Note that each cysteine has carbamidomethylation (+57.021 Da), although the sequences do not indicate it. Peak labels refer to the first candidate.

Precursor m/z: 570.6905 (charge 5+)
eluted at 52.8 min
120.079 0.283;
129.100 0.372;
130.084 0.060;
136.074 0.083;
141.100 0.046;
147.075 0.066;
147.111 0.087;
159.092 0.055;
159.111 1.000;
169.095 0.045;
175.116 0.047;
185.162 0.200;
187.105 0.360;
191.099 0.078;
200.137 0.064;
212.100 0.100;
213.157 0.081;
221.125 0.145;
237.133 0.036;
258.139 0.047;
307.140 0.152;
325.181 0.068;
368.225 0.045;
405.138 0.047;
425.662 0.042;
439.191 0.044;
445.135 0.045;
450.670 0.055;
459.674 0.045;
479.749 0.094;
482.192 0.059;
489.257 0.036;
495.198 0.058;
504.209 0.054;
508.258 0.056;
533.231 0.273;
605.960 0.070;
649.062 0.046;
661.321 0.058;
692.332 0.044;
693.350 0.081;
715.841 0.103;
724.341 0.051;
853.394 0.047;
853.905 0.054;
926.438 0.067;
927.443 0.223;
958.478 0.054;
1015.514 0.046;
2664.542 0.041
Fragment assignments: {"147.111": "y1", "307.140": "y2", "533.231": "y4", "661.321": "y5", "479.749": "y8++", "1015.514": "y9", "508.258": "y9++", "605.960": "y16+++", "187.105": "b2", "258.139": "b3", "129.100": "y1-H2O", "130.084": "y1-NH3", "169.095": "b2-H2O", "715.841": "b13-H2O++", "159.111": "a2", "185.162": "internal LV-CO", "212.100": "internal PN", "213.157": "internal LV", "237.133": "internal VH", "325.181": "internal PNL", "120.079": "imm F"}
Top candidate: SVAPNLVHTDEREPAAFGPSLKPECK 90%
Precursor mass error: -0.6 ppm; Bonds covered: 9 of 25; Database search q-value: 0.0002; Order not fixed by the main ion series: S1-V2, P4-D10, E11-F17, P19-L21, P23-E24

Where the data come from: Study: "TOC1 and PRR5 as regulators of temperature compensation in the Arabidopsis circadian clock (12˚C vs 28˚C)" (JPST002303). organism=Arabidopsis thaliana. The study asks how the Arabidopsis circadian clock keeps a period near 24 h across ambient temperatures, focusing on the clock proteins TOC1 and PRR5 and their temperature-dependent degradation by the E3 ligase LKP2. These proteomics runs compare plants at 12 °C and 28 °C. Proteins were subjected to digestion with trypsin. Instrument: Orbitrap Exploris 480 (fragmentation by HCD).